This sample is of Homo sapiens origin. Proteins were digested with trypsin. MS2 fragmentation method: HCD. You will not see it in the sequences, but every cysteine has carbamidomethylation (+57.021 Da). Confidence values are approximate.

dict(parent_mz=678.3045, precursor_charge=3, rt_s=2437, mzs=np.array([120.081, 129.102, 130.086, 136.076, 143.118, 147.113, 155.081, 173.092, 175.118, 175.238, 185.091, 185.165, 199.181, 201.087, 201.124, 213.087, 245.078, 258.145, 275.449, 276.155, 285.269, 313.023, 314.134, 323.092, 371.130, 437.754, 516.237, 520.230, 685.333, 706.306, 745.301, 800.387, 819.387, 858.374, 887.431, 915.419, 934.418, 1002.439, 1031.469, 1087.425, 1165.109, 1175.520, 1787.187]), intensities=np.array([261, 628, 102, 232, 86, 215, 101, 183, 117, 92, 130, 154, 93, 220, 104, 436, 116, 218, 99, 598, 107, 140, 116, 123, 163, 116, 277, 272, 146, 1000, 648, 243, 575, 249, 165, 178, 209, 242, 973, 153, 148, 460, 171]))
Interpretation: AEDKDEGIGSPDIWEDEK (confidence 0.99)
Modifications: none; Formula: C86H129N21O36; Monoisotopic mass: 2031.8909 Da; Bonds covered: 10 of 17; From protein: Transcription factor AP-4 (TFAP4, Q01664); Residues: 130-147
Identified fragments: y5 at 706.31, y8 at 1031.47, b7 at 745.30, y1-H2O at 129.10, y2 at 276.16, y6 at 819.39, y10 at 1175.52, internal PD at 213.09, y8 2+ at 516.24, y4 at 520.23, b8 at 858.37, b10 at 1002.44, b2 at 201.09, y2-H2O at 258.15, y1 at 147.11, y7 at 934.42, a2 at 173.09, internal SP at 185.09, internal ED at 245.08, y1-NH3 at 130.09